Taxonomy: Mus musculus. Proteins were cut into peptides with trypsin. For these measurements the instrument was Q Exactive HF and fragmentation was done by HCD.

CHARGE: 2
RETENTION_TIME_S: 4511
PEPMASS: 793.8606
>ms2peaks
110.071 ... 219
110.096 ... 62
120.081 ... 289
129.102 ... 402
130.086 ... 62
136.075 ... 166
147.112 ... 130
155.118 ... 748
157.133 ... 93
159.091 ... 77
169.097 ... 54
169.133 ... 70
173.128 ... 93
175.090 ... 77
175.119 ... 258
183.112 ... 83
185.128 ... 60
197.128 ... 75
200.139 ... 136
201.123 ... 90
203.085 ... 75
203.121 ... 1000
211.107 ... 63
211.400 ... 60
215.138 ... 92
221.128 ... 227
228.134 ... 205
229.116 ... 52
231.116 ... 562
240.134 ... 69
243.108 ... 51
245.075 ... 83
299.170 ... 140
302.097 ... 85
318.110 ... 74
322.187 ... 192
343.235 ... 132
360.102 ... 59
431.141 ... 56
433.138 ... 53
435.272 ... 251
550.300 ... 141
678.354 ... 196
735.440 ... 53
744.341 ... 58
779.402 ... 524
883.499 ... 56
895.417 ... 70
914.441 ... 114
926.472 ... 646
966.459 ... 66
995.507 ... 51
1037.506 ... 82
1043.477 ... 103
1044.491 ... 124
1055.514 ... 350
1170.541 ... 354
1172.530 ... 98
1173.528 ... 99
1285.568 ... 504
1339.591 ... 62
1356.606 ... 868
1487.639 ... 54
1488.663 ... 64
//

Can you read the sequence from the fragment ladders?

From precursor m/z 793.8606 and charge 2+, the neutral mass comes to 1585.707 Da.

From a start of water plus a proton (19.018), the y ions read from the C-terminal end:
y1 175.119: +156.101 = R
y2 322.187: +147.068 = F
y3 435.272: +113.085 = L/I
y4 550.300: +115.028 = D
y5 678.354: +128.054 = Q
y6 779.402: +101.048 = T
y7 926.472: +147.070 = F
y8 1055.514: +129.042 = E
y9 1170.541: +115.027 = D
y10 1285.568: +115.027 = D
y11 1356.606: +71.038 = A
y12 1487.639: +131.033 = M
Spacing between the final y ion and MH+: 99.07 = V

The peptide VMADDEFTQDLFR is the match, with a theoretical mass of 1585.708 Da. The steps do not tell L from I, so the letters chosen there are not shown by the ladders.

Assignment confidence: 0.99
Peak labels: 120.081 -> imm. F; 175.090 -> internal MA-CO; 175.119 -> y1; 201.123 -> internal DL-CO; 203.085 -> internal MA; 203.121 -> a2; 229.116 -> internal DL; 231.116 -> b2; 245.075 -> internal DE; 302.097 -> internal ADD; 318.110 -> internal MAD; 322.187 -> y2; 360.102 -> internal DDE; 431.141 -> internal ADDE; 433.138 -> internal MADD; 435.272 -> y3; 550.300 -> y4; 678.354 -> y5; 779.402 -> y6; 926.472 -> y7; 1037.506 -> y8-H2O; 1055.514 -> y8; 1170.541 -> y9; 1285.568 -> y10; 1356.606 -> y11; 1487.639 -> y12